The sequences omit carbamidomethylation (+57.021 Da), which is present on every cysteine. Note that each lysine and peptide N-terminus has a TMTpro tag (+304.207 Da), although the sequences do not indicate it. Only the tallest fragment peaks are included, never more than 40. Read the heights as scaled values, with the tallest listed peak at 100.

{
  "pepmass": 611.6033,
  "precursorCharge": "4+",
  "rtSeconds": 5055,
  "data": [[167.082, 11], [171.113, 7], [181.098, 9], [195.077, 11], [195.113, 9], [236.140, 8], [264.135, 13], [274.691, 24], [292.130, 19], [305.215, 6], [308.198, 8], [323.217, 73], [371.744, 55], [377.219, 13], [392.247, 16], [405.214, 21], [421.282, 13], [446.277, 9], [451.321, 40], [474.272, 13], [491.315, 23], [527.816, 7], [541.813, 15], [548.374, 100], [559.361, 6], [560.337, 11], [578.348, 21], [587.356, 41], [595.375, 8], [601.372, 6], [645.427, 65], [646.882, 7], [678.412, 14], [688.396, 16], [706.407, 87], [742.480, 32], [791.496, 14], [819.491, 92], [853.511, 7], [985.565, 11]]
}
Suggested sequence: SVSQLPS[Phospho]PPLLPTPPPK
P(correct): 98%
Next best: n/a
Modified residues: phosphorylation on S7 | Calculated monoisotopic mass: 2442.3784 Da | Mass error: +2.3 ppm | Matched intensity: 76% | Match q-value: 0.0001 | Protein's organism: Mus musculus | Stretches of unproven order: P6-T13
Ions assigned:
195.113  int PP
274.691  y2(2+)
305.215  whole tag
308.198  int PPL
323.217  y3(2+)
371.744  y4(2+)
392.247  b1
421.282  int PPLL
451.321  y1
491.315  b2
548.374  y2
560.337  b3-18
578.348  b3
645.427  y3
678.412  a4
688.396  b4-18
706.407  b4
742.480  y4
791.496  a5
819.491  b5
985.565  b7-98

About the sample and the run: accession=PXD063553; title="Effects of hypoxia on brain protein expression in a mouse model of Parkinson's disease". The specimen is from Mus musculus. Cleavage enzyme: trypsin. Fragmentation method: HCD.